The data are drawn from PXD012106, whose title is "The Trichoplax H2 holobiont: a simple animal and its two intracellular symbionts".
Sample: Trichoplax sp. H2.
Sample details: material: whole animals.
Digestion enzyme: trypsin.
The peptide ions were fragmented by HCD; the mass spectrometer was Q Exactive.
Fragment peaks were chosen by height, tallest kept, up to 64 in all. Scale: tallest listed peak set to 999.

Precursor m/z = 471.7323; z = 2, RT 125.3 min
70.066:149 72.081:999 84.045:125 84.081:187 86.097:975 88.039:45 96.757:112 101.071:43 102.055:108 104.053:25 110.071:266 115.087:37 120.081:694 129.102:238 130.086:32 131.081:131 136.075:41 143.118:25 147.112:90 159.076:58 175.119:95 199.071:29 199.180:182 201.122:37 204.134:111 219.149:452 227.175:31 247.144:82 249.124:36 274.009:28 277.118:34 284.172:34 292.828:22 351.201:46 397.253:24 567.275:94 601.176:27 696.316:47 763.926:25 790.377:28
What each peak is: 72.081: Imm-V, 84.045: Imm-E-H2O, 84.081: Imm-K-NH3, 88.039: Imm-D, 102.055: Imm-E, 120.081: Imm-F, 129.102: y1-H2O+, 130.086: y1-NH3+, 147.112: y1+, 204.134: y2+, 219.149: a2+, 247.144: b2+, 249.124: int FE-CO, 277.118: int FE, 351.201: y3+, 567.275: y5+, 696.316: y6+
Peptide: VFETDFGK
Estimated confidence: confident, 99%
Lower-ranked matches: none
Modifications: none
Molecular formula: C44H63N9O14
Mass error: +0.6 ppm
Matched intensity: 58%
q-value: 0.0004
Protein: Beta-ureidopropionase (TRIADDRAFT_26813, B3RYX4)
Measured neutral mass: 941.450 Da
Order not shown by the fragments: V1-F2, T4-D5